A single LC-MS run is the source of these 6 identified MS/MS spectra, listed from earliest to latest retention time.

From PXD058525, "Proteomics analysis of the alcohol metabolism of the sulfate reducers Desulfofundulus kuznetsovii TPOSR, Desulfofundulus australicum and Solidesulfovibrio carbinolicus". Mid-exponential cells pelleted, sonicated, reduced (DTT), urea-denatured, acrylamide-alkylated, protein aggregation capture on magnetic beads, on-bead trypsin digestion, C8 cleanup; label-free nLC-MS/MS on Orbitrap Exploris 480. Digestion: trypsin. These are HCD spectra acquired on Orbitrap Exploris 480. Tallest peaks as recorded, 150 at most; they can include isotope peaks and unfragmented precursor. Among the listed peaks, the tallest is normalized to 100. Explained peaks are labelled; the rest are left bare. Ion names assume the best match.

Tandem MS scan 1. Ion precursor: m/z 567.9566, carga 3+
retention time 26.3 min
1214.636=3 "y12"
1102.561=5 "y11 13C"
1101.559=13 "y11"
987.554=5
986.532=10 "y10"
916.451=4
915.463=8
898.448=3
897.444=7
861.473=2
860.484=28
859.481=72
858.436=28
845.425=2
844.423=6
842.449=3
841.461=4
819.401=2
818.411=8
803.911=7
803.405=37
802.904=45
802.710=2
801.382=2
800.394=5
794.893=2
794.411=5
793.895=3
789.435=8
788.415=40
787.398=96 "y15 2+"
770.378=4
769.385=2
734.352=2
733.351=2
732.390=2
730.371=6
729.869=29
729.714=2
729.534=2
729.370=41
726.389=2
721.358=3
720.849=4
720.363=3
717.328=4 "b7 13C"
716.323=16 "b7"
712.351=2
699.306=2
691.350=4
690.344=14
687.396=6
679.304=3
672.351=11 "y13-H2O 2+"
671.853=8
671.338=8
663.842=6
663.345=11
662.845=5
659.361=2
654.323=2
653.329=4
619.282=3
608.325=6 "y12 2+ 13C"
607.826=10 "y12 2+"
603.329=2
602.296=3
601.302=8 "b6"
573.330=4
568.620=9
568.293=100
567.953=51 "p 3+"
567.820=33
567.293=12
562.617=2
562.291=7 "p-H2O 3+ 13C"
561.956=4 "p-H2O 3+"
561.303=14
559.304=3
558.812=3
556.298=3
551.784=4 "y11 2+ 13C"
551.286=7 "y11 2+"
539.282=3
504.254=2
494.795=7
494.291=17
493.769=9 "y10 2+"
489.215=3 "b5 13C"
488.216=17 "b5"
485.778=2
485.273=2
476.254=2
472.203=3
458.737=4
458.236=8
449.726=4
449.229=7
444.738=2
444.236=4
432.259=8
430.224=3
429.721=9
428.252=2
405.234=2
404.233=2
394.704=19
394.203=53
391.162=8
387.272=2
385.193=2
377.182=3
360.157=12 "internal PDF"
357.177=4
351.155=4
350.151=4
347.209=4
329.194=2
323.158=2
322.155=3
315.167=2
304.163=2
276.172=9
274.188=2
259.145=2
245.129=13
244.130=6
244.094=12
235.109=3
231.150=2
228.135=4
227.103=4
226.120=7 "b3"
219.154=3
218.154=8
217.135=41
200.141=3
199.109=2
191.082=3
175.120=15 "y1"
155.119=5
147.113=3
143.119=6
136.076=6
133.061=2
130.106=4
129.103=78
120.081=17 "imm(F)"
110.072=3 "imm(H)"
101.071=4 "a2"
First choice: AGPDFIDPGHHALAAGR
Conf.: 90%
Close rivals: -
Bonds covered: 6 of 16 | Protein: Cobyrinate a,c-diamide synthase (cbiA, A0A4P6HSU7)
Likely interfering peptide: FKATNWLVR (2+), giving 274.188 y2; 276.172 b2; 347.209 b3; 387.272 y3; 687.396 y5; 859.481 y7

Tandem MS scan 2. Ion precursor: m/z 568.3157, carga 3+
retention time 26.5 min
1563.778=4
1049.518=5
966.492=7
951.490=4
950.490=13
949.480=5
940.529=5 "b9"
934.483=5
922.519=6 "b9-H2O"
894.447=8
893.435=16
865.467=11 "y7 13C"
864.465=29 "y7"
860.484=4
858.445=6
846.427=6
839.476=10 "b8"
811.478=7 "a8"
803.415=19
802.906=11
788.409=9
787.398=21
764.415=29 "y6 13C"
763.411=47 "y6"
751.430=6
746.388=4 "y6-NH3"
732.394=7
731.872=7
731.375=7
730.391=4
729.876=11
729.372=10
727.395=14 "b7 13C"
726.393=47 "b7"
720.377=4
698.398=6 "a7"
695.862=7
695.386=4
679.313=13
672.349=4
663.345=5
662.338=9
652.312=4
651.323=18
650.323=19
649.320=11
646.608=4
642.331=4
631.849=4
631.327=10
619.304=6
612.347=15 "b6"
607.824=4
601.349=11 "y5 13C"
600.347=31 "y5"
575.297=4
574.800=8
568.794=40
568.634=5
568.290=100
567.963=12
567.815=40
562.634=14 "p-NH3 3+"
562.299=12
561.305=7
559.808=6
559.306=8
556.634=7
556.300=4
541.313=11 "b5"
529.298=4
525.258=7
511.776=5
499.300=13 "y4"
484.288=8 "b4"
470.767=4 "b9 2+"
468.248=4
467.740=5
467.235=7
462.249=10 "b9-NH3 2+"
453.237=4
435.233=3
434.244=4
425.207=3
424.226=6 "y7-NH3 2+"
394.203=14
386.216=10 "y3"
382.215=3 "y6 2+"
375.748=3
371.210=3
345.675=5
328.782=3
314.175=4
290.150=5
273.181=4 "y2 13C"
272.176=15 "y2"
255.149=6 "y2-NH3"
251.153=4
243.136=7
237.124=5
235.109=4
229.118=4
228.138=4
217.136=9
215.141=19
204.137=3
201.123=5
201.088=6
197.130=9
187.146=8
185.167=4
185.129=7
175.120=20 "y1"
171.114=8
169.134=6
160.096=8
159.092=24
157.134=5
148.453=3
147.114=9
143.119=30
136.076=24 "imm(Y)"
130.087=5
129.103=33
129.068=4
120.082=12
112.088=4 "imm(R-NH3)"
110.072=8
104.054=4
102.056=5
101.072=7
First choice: RVLDGANLTYTLNPR
Conf.: 99%
Close rivals: -
Bonds covered: 11 of 14 | Protein: Histidine--tRNA ligase (hisS, A0A4P6HG61)

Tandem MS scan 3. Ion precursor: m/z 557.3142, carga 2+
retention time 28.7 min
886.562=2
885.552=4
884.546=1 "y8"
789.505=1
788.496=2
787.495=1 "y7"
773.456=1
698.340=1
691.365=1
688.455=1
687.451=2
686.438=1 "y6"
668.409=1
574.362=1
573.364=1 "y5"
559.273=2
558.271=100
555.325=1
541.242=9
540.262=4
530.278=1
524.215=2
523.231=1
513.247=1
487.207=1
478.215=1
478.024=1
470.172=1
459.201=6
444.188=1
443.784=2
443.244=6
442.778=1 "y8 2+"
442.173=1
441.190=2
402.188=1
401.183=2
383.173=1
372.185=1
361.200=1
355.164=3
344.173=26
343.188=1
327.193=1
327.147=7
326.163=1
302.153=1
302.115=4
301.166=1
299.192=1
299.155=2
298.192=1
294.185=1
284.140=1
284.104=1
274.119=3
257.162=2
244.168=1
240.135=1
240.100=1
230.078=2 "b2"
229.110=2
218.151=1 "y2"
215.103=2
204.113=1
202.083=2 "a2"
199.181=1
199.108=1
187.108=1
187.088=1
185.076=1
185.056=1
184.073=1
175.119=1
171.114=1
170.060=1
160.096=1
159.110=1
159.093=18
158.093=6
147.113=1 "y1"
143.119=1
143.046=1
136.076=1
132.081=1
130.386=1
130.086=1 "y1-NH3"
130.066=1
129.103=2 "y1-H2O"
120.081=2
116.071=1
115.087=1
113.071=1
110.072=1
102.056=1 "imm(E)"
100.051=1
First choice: NDPTLELLAK
Conf.: 90%
Close rivals: -
Bonds covered: 6 of 9 | Protein: Delta-aminolevulinic acid dehydratase (C3Y92_18180, A0A4P6HUA9)

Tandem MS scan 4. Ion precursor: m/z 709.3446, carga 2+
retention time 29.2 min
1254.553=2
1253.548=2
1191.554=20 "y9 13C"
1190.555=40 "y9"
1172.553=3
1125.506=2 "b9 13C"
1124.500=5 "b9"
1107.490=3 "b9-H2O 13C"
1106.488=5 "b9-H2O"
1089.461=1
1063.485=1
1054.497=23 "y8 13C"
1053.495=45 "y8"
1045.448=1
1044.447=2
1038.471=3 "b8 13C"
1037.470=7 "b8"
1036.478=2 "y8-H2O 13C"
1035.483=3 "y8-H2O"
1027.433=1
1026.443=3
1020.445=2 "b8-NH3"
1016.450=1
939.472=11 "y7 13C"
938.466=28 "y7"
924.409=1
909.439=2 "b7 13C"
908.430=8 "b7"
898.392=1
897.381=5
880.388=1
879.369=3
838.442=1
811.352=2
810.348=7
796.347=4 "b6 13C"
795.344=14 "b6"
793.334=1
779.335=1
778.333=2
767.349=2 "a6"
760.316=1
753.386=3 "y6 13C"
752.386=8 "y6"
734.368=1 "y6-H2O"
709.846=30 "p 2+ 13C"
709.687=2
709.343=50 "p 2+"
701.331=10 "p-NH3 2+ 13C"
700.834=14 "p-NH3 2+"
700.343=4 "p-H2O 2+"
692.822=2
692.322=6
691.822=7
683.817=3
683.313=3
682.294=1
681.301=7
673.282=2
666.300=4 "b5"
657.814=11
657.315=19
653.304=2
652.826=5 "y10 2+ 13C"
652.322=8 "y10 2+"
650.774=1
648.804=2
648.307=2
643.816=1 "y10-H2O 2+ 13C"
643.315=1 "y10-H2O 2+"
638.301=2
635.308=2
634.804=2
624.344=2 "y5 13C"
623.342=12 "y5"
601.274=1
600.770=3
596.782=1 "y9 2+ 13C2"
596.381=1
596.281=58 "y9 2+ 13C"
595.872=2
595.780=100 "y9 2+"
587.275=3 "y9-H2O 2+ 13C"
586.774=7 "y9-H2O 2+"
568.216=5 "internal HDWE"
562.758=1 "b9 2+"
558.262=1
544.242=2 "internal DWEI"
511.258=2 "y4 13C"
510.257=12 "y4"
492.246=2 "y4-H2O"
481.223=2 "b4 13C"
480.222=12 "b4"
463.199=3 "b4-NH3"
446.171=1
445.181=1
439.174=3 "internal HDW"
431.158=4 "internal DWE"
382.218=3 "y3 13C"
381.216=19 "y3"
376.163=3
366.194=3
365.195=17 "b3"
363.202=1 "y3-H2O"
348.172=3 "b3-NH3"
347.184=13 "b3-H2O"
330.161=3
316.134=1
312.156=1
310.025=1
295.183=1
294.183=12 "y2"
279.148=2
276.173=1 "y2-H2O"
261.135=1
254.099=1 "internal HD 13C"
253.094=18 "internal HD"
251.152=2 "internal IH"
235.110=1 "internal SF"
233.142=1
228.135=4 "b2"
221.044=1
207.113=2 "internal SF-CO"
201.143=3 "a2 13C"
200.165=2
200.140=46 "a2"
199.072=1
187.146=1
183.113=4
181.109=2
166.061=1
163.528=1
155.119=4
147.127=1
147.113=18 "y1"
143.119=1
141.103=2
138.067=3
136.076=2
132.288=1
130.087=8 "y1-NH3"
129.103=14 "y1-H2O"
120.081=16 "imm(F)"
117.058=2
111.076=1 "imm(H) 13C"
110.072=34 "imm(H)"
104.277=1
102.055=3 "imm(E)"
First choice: NIHDWEIESFK
Conf.: 99%
Close rivals: -
Bonds covered: 10 of 10 | Protein: Phosphoenolpyruvate synthase (C3Y92_12885, A0A4P6HLI7)

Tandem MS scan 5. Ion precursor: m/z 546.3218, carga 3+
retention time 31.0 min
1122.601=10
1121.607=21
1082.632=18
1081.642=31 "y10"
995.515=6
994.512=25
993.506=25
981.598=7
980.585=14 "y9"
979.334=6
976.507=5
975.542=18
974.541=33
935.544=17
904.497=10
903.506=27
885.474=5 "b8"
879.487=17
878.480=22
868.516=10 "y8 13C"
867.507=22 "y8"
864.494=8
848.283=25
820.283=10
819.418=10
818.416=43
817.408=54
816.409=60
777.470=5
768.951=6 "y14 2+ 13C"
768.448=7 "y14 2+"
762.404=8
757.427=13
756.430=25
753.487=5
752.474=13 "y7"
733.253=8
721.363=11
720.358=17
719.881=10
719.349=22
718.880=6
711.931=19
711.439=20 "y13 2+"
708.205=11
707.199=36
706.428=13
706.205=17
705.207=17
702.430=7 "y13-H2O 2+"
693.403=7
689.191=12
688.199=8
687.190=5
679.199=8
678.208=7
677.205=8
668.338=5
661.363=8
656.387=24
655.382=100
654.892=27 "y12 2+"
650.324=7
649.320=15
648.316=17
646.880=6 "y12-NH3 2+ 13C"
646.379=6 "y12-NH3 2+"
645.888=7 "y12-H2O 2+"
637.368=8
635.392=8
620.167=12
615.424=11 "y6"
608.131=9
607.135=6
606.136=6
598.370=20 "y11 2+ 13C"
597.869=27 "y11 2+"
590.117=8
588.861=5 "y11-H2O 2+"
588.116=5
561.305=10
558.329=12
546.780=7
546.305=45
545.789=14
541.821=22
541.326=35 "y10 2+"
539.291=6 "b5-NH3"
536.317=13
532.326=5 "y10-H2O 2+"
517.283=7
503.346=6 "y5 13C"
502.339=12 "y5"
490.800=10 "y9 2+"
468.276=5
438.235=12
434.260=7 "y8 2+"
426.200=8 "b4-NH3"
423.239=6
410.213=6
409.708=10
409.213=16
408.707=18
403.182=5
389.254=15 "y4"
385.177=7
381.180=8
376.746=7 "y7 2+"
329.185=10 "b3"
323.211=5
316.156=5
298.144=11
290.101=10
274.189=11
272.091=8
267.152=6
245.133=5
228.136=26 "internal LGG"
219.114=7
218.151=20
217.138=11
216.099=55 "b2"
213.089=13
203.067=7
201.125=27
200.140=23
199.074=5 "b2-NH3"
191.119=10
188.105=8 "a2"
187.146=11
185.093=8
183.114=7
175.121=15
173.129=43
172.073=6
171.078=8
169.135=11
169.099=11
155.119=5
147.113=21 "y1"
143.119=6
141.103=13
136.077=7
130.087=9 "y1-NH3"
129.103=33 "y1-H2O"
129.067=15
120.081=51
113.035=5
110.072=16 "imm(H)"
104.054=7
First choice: TNLNITIDHLLGGKK
Conf.: 99%
Close rivals: -
Bonds covered: 12 of 14 | Protein: Uncharacterized protein (C3Y92_15815, A0A4P6HN01)
Likely interfering peptide: LSDSLFAFTPPKDAK (3+), giving 201.125 b2; 218.151 y2; 403.182 b4; 558.329 y5; 655.382 y6; 756.430 y7; 974.541 y9; 1121.607 y10

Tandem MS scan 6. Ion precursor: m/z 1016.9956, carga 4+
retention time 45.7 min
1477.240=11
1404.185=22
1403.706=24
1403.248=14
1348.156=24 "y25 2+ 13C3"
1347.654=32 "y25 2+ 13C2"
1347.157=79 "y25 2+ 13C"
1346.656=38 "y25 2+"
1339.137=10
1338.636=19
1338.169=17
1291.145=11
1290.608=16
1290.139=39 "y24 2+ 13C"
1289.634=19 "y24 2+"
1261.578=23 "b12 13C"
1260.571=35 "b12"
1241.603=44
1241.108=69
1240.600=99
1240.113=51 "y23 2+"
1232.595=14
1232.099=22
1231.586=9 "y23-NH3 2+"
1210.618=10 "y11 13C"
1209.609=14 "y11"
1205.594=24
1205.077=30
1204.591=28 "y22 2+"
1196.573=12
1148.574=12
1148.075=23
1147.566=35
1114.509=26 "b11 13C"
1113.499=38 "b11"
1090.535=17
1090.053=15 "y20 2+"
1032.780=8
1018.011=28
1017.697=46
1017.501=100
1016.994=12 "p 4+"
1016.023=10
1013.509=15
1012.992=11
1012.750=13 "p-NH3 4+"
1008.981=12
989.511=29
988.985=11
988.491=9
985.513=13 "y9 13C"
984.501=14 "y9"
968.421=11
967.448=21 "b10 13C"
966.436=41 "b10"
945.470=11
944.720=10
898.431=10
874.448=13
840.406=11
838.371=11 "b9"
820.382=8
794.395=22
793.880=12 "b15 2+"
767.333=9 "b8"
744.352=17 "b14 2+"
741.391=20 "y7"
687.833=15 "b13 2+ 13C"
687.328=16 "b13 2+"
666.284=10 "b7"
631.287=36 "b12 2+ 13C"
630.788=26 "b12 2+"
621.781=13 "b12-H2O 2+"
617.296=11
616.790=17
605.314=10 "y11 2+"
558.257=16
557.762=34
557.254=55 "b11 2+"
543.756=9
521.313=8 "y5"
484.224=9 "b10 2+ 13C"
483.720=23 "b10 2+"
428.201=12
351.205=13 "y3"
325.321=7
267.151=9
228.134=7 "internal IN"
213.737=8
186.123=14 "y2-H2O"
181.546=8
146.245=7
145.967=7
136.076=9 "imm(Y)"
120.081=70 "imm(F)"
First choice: TGDPHSATAQFFINVADNGFLDHTGKNPQGWGYAVFGK
Conf.: 90%
Close rivals: -
Bonds covered: 16 of 37 | Protein: Peptidyl-prolyl cis-trans isomerase (C3Y92_08645, A0A4P6I0N0)